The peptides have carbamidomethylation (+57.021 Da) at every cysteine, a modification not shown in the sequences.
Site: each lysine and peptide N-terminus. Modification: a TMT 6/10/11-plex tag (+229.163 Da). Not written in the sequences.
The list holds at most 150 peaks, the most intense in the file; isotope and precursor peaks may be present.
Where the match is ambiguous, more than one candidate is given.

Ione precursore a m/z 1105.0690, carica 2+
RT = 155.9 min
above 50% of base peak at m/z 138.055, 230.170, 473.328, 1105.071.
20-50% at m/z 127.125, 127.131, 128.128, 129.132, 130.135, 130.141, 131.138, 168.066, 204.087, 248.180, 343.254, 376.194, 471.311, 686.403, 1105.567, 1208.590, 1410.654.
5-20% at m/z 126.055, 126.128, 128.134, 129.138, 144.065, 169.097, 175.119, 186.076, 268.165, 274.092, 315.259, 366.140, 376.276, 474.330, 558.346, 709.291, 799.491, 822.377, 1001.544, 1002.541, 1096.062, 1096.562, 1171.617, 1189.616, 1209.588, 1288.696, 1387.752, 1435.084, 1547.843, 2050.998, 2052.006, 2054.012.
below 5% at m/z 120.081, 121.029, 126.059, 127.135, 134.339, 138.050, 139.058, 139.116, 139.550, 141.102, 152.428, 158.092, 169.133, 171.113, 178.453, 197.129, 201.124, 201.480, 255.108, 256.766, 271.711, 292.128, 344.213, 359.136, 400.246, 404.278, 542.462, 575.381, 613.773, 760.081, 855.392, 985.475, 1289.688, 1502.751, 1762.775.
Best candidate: LQSQISDTSVVLSMDNSR [0.99]
Modifications: only the fixed ones | Formula: C88[13C]4H158N25[15N]O34S | Precursor error: -1.1 ppm | Intensity explained: 59% | Bonds covered: 12 of 17 | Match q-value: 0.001 | Observed mass: 2208.123 Da | Peptide ends: one end was not made by the enzyme | Order not shown by the fragments: S6-D7, T8-S9, S13-D15, N16-S17
Explained peaks:
mz,ion
126.128,tag reporter
127.125,tag reporter
127.131,tag reporter
127.135,tag reporter
128.128,tag reporter
128.134,tag reporter
129.132,tag reporter
129.138,tag reporter
130.135,tag reporter
130.141,tag reporter
131.138,tag reporter
158.092,y1-NH3
175.119,y1
230.170,whole tag
315.259,a1
343.254,b1
376.194,y3
471.311,b2
558.346,b3
686.403,b4
709.291,y6
799.491,b5
822.377,y7
1001.544,b7
1002.541,b7 13C
1096.062,p-H2O++
1096.562,p-H2O++ 13C
1105.071,p++
1105.567,p++ 13C
1171.617,b9-H2O
1189.616,b9
1208.590,y11
1209.588,y11 13C
1288.696,b10
1289.688,b10 13C
1387.752,b11
1410.654,y13

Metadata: The origin of the sample is Homo sapiens. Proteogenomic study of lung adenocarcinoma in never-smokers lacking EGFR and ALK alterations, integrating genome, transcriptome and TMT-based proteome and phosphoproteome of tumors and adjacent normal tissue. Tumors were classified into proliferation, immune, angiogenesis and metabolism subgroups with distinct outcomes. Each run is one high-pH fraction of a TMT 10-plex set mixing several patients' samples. The sample: material: lung tissue; clinical group: never-smoker lung adenocarcinoma without EGFR or ALK alteration; extract: tryptic peptides, high-pH reversed-phase fraction, global proteome; fraction: 17. The protein sample was treated with trypsin for digestion. The mass spectrometer used was Q Exactive, with HCD as the fragmentation method.